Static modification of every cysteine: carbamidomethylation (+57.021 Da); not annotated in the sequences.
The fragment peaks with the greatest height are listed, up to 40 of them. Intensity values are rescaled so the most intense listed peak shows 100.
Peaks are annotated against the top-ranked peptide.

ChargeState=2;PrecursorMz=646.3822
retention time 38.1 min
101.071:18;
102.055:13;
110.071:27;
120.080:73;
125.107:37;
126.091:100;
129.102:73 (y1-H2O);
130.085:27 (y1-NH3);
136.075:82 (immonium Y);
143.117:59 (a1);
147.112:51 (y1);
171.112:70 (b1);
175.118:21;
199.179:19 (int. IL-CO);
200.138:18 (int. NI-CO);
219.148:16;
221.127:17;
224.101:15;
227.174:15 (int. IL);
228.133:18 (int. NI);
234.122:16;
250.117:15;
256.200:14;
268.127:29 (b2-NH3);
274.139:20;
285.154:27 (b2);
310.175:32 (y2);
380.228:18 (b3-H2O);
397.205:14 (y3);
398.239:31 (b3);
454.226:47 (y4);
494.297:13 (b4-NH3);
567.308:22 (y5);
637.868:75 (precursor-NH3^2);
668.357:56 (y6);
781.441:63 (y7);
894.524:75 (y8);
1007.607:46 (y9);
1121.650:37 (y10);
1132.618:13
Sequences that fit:
1) (ac)-KNILLTIGSYK, 90%
Explained intensity: 71%
Bonds covered: 10 of 10
Protein: Multifunctional protein CAD (CAD, P27708)
Protein's organism: Homo sapiens
Order taken from the database: none

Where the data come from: The sample comes from Homo sapiens. Conditions of this sample: strain: HepG2; material: cell lysate; genotype: stable expression of FLAG-tagged CAD; treatment: pull-down with bait FLAG-CAD; extract: anti-FLAG M2 affinity purification, on-bead tryptic digest. Proteins were proteolysed with trypsin. Precursors were fragmented using HCD; instrument: Q Exactive.